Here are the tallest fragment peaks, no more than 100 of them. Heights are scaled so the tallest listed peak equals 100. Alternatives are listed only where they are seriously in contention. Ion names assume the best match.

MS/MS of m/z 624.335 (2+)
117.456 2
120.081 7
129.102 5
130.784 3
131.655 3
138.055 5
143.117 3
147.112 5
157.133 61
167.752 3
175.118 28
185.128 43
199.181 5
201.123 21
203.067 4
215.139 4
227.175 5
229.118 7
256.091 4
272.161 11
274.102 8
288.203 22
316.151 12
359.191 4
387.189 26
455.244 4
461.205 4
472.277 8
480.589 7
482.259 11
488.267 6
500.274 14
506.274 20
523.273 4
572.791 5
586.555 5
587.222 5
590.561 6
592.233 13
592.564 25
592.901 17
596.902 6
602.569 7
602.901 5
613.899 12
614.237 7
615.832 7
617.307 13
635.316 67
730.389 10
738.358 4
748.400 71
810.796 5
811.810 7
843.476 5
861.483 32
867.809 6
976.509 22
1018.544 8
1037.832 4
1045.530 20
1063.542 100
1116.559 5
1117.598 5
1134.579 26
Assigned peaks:
y1 175.118
y2 288.203
y3 506.274
y4 635.316
y5 748.400
y6 861.483
y7 976.509
y8 1063.542
y9 1134.579
b2 185.128
b3 272.161
b4 387.189
b5 500.274
y4-H2O 617.307
y5-H2O 730.389
y6-H2O 843.476
y8-H2O 1045.530
y8-H2O++ 523.273
y9-H2O 1116.559
b5-H2O 482.259
a2 157.133
a4 359.191
a5 472.277
internal LL-CO 199.181
internal DL-CO 201.123
internal SD 203.067
internal LL 227.175
internal DL 229.118
internal ASD-H2O 256.091
internal ASD 274.102
internal SDL 316.151
internal LEW[+31.9898] 461.205
Rank 1: LASDLLEW[+31.9898]IR (prob. 90%)
Mods: dioxidation on W8 | Molecular formula: C56H90N14O18 | Calculated monoisotopic mass: 1246.6558 Da | Cleavages seen: 9 of 9 | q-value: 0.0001

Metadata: Sampled organism(s): Sus scrofa. Vocal fold dECM made by NaCl lysis, nuclease and isopropanol washes, then cryomilling. Lysates run as a single stacking gel band, reduced with DTT, alkylated with iodoacetic acid, trypsin digested. Nano-LC C18 3 h gradient, Orbitrap Fusion, HCD top speed. Recorded for this sample: material: small intestinal submucosa; treatment: decellularized (commercial). Cleaved with trypsin. Instrument: Orbitrap Fusion.